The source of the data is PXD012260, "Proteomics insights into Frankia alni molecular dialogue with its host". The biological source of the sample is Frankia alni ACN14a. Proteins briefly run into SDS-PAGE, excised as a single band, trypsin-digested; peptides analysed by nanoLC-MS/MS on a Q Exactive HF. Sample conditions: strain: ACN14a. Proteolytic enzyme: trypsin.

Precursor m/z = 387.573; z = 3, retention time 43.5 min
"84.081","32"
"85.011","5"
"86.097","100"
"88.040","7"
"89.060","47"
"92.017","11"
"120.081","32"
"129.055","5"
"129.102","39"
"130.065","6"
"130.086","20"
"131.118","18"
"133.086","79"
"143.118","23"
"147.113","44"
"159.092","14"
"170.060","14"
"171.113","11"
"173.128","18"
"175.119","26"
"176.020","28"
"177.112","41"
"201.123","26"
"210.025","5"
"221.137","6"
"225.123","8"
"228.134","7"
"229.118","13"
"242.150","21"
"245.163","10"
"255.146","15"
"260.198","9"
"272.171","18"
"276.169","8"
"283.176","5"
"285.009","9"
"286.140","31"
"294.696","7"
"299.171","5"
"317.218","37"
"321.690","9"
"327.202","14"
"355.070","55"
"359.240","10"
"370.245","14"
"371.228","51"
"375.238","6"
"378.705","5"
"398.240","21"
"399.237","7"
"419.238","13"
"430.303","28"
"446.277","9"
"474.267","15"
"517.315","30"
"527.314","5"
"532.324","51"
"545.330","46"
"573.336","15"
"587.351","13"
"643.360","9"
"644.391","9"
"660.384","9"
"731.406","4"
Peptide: FKVAAVDLGIK [very high]
Mods: none; Bond coverage: 9 of 10; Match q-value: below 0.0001; Protein match: Carbamoyl phosphate synthase small chain (carA, Q0RF80); Protein's organism: Frankia alni; Neutral mass: 1159.697 Da; Stretches of unproven order: F1-K2
Fragment annotation:
m/z 84.081: imm. K-NH3
m/z 86.097: imm. L/I
m/z 88.040: imm. D
m/z 120.081: imm. F
m/z 129.102: y_1-H2O
m/z 130.086: y_1-NH3
m/z 147.113: y_1
m/z 242.150: VAA internal
m/z 260.198: y_2
m/z 276.169: b_2
m/z 286.140: AVD internal
m/z 317.218: y_3
m/z 370.245: KVAA internal
m/z 375.238: b_3
m/z 430.303: y_4
m/z 446.277: b_4
m/z 517.315: b_5
m/z 527.314: y_5-H2O
m/z 545.330: y_5
m/z 644.391: y_6
m/z 731.406: b_7